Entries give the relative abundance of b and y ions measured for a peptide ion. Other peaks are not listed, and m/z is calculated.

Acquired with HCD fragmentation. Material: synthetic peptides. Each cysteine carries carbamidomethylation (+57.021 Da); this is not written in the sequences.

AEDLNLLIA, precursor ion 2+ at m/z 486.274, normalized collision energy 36
201.087; 38 <b2>
203.139; 100 <y2>
316.114; 54 <b3>
429.198; 43 <b4>
543.241; 67 <b5>
656.325; 77 <b6>

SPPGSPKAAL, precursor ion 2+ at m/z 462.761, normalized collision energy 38
132.102; 25 <y1>
185.092; 84 <b2>
203.139; 17 <y2>
282.145; 7 <b3>
339.166; 18 <b4>
370.719; 27 <y8^2+>
402.271; 13 <y4>
419.245; 16 <y9^2+>
499.324; 83 <y5>
586.356; 13 <y6>
643.377; 27 <y7>
740.430; 100 <y8>

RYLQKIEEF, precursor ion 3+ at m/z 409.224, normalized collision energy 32
166.086; 100 <y1>
320.172; 47 <b2>
401.750; 15 <b6^2+>
433.256; 39 <b3>
466.272; 11 <b7^2+>
530.793; 6 <b8^2+>
561.314; 100 <b4>
689.409; 31 <b5>

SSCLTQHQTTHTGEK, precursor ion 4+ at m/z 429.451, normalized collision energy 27
147.113; 27 <y1>
175.071; 48 <b2>
286.145; 16 <y5^2+>
333.177; 14 <y3>
423.206; 22 <y11^3+>
434.225; 31 <y4>
460.900; 45 <y12^3+>
514.244; 71 <y13^3+>
519.752; 59 <y9^2+>
583.781; 14 <y10^2+>
634.305; 100 <y11^2+>
690.847; 81 <y12^2+>
773.379; 37 <y7>
1038.496; 19 <y9>

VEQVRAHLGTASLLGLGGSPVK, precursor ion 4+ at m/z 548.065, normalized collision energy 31
147.113; 26 <y1>
229.118; 5 <b2>
329.200; 5 <y7^2+>
343.234; 14 <y3>
410.725; 4 <b7^2+>
417.226; 4 <b12^3+>
430.266; 3 <y4>
487.287; 12 <y5>
495.778; 6 <b9^2+>
544.309; 100 <y6>
546.301; 12 <b10^2+>
581.820; 16 <b11^2+>
612.346; 4 <b5>
625.336; 81 <b12^2+>
657.393; 14 <y7>
681.878; 31 <b13^2+>
683.383; 6 <b6>
714.414; 48 <y8>
738.420; 6 <b14^2+>
766.931; 46 <b15^2+>
820.442; 6 <b7>
827.499; 6 <y9>

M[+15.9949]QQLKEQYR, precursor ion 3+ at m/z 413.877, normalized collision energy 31
175.119; 28 <y1>
233.624; 1 <y3^2+>
276.101; 10 <b2>
323.173; 1 <b5^2+>
338.182; 38 <y2>
362.193; 41 <y5^2+>
404.160; 10 <b3>
418.735; 31 <y6^2+>
466.241; 56 <y3>
482.764; 7 <y7^2+>
517.244; 3 <b4>
546.793; 1 <y8^2+>
595.283; 100 <y4>
723.378; 38 <y5>
836.462; 14 <y6>

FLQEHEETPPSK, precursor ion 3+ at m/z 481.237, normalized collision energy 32
147.113; 20 <y1>
214.629; 5 <y4^2+>
234.145; 12 <y2>
261.160; 18 <b2>
265.153; 1 <y5^2+>
328.164; 1 <b5^2+>
331.198; 35 <y3>
389.218; 2 <b3>
392.685; 1 <b6^2+>
428.250; 100 <y4>
457.206; 1 <b7^2+>
462.725; 43 <y8^2+>
507.730; 1 <b8^2+>
527.246; 13 <y9^2+>
529.298; 20 <y5>
556.256; 1 <b9^2+>
591.275; 23 <y10^2+>
647.817; 51 <y11^2+>
655.320; 1 <b5>
658.341; 11 <y6>
784.362; 1 <b6>
787.383; 20 <y7>
913.405; 2 <b7>
924.442; 13 <y8>
1014.453; 2 <b8>
1053.485; 8 <y9>

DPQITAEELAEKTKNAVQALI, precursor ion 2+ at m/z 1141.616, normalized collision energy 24
341.146; 15 <b3>
444.282; 15 <y4>
454.230; 10 <b4>
555.277; 8 <b5>
626.314; 5 <b6>
755.357; 8 <b7>
856.525; 6 <y8>
870.444; 5 <b16^2+>
884.400; 12 <b8>
919.978; 16 <b17^2+>
957.573; 8 <y9>
984.008; 24 <b18^2+>
997.484; 12 <b9>
1019.526; 46 <b19^2+>
1068.521; 9 <b10>
1076.068; 100 <b20^2+>
1084.102; 61 <y20^2+>
1197.563; 8 <b11>